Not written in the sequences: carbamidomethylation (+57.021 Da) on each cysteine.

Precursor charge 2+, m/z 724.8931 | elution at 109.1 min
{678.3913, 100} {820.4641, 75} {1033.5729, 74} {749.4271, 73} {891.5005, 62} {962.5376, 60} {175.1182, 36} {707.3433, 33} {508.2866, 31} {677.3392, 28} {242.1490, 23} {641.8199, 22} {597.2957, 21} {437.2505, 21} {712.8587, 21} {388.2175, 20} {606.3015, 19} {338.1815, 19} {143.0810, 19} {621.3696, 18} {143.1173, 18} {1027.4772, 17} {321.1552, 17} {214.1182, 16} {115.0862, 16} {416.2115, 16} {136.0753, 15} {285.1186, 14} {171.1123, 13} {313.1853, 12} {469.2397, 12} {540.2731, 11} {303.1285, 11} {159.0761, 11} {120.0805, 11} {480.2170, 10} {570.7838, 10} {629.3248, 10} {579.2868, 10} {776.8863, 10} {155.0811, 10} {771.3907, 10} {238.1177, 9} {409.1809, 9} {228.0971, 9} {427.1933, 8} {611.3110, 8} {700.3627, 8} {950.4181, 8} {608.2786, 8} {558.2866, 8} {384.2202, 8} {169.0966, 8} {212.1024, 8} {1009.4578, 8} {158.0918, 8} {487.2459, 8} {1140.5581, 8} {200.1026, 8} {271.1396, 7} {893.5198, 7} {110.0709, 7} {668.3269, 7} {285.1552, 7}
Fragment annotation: 678.3913 (y6); 820.4641 (y8); 1033.5729 (y11); 749.4271 (y7); 891.5005 (y9); 962.5376 (y10); 175.1182 (y1); 508.2866 (y4); 242.1490 (internal GIA); 437.2505 (y3); 388.2175 (a5); 338.1815 (y2); 143.0810 (internal AA); 621.3696 (y5); 143.1173 (internal GI-CO); 321.1552 (y2-NH3); 214.1182 (internal AAA); 115.0862 (internal AA-CO); 416.2115 (b5); 136.0753 (imm Y); 285.1186 (b4-H2O); 171.1123 (internal GI); 313.1853 (internal GIAA); 469.2397 (b6-H2O); 540.2731 (b7-H2O); 303.1285 (b4); 159.0761 (b2); 629.3248 (b8); 771.3907 (b10); 228.0971 (b3-H2O); 611.3110 (b8-H2O); 700.3627 (b9); 558.2866 (b7); 158.0918 (y1-NH3); 487.2459 (b6); 200.1026 (internal AAG); 271.1396 (internal AAAG); 285.1552 (internal AAAA)
Assignment: TGSGIAAAAAGLAVYR, 99%
Elemental formula: C63H105N19O20
Calculated mass: 1447.7783 Da
Share of listed intensity explained: 73%
Source protein: SWI/SNF complex subunit SMARCC1 (SMARCC1, Q92922)
Protein positions: 17-32
Taxon: Homo sapiens
Measured neutral mass: 1447.772 Da
Order taken from the database: T1-G2, S3-G4

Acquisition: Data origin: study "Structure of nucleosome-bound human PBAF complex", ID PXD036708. The specimen is from Homo sapiens. Sample conditions: strain: Expi293F; material: purified recombinant PBAF complex bound to acetylated nucleosome; treatment: DSS cross-linking with ADP-BeF3. Proteolysis: trypsin. Precursors were fragmented using HCD; instrument: Q Exactive.